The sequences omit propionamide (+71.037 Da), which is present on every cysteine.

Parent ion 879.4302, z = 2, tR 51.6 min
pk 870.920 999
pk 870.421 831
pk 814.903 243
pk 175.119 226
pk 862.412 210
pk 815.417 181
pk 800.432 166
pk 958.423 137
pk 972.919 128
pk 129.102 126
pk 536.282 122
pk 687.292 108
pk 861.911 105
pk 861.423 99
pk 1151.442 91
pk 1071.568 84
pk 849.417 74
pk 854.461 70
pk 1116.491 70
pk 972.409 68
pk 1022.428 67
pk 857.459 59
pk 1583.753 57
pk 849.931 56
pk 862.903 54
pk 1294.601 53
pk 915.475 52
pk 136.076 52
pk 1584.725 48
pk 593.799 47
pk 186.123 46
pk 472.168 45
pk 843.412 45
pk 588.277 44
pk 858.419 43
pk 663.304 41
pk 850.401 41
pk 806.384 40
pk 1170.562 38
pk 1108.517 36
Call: EGQKEDRDVLSYYR
ID confidence: 99%
Modifications: none
Molecular formula: C75H116N22O27
Calculated monoisotopic mass: 1756.8380 Da
Error: +4.4 ppm
Share of listed intensity explained: 65%
Cleavages seen: 7 of 13
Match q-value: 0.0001
Species: Homo sapiens
Order not shown by the fragments: G2-E5, V9-L10, S11-Y13
Identified fragments: 136.076 [imm. Y], 175.119 [y1], 536.282 [y8++], 588.277 [y4], 593.799 [y9++], 687.292 [b6], 800.432 [y6], 806.384 [y13-NH3++], 814.903 [y13++], 843.412 [b7], 870.421 [prec-H2O++], 870.920 [prec-NH3++], 915.475 [y7], 958.423 [b8], 1071.568 [y8], 1170.562 [b10], 1583.753 [b13]

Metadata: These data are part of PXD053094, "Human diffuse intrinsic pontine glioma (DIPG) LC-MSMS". Biological source: Homo sapiens. Recorded for this sample: material: anti-Flag immunoprecipitate from whole-cell lysate; extract: Flag affinity pull-down, SDS-PAGE gel bands. Enzyme used for proteolysis: trypsin. How were the spectra acquired? On Q Exactive HF, using HCD.